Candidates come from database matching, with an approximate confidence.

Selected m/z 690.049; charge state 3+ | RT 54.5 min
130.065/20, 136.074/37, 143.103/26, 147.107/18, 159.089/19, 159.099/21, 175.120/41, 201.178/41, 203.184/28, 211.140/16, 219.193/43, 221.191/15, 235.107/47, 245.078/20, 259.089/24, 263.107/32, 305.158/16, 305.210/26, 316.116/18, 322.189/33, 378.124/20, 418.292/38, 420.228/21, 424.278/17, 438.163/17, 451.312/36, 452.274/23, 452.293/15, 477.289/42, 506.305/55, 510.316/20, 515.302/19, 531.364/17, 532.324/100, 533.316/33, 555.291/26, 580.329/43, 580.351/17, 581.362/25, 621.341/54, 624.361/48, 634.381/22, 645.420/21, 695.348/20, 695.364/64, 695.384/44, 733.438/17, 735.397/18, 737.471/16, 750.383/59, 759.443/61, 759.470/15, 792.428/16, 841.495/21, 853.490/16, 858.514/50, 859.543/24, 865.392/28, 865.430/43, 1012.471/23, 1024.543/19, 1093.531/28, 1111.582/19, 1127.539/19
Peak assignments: 175.120 (y1), 322.189 (y2), 532.324 (y4), 645.420 (y5), 759.443 (y6), 858.514 (y7), 580.329 (y10^2), 477.289 (b2), 624.361 (b3), 1024.543 (b7), 305.158 (y2-NH3), 515.302 (y4-NH3), 841.495 (y7-NH3), 1093.531 (b8-H2O)
Sequence: (itraq8)-TAFLDGDSVVNLPLFR - firm, 99%
Calculated monoisotopic mass: 2067.1307 Da
Backbone bonds with an ion: 10 of 15
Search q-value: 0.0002
Measured neutral mass: 2067.125 Da

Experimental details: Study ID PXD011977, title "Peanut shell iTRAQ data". Origin (species): Arachis hypogaea. Experimental condition: run type: fraction series; material: shell; extract: high-pH reversed-phase peptide fraction; itraq channels: mixed treatment conditions. The proteins underwent trypsin digestion. The measurements were made on TripleTOF 5600.